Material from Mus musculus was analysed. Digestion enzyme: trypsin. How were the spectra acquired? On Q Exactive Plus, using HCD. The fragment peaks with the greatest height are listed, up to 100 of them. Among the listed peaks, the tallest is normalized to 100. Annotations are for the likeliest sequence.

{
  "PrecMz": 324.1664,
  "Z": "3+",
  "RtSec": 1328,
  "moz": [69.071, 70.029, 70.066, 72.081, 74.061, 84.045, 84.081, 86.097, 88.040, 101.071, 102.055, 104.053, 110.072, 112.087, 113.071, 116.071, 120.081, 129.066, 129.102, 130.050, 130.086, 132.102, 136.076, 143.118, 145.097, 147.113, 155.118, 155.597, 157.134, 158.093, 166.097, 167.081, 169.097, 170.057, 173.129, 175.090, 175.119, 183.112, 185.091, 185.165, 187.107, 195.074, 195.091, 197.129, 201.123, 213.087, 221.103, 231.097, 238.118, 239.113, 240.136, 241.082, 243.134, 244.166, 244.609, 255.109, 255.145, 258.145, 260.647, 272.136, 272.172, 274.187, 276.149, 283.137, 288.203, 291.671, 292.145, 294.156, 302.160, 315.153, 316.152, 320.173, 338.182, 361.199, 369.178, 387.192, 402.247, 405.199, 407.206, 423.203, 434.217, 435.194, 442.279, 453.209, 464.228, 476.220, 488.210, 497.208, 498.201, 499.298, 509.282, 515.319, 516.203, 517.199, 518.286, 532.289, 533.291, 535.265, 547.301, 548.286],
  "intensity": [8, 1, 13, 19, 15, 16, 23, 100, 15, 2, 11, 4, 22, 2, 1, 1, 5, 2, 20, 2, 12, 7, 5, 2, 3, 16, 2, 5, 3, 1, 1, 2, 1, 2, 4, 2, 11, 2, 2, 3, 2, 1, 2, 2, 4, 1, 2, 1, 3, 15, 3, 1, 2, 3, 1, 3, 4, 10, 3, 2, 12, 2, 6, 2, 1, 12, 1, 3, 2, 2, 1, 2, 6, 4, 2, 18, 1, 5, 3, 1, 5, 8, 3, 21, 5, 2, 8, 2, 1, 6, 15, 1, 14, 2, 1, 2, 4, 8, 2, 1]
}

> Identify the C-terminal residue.
Lysine (K).

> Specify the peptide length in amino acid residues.
It has 8 residues.

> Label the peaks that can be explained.
Imm-V = 72.081, y1++ = 74.061, Imm-E-H2O = 84.045, Imm-K-NH3 = 84.081, Imm-L/I = 86.097, Imm-D = 88.040, Imm-E = 102.055, Imm-H = 110.072, y1-H2O+ = 129.102, y1-NH3+ = 130.086, y1+ = 147.113, int TV-CO = 173.129, int TV-H2O = 183.112, int TV = 201.123, b2-H2O+ = 221.103, b2+ = 239.113, int IE = 243.134, y2-H2O+ = 258.145, int TVD = 316.152, b3-H2O+ = 320.173, b3+ = 338.182, y3-H2O+ = 387.192, y3+ = 405.199, b4-H2O+ = 435.194, b4+ = 453.209, y4+ = 518.286, b5-H2O+ = 548.286

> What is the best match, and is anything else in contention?
HTVDIEEK
Reliability: 0.98

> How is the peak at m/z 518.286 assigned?
What appears at m/z 518.286 is y4+, namely the last 4 residues (IEEK), charge 1+.

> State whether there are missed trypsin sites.
No missed sites.

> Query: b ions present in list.
b2, b3 and b4.

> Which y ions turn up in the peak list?
y1, y3 and y4.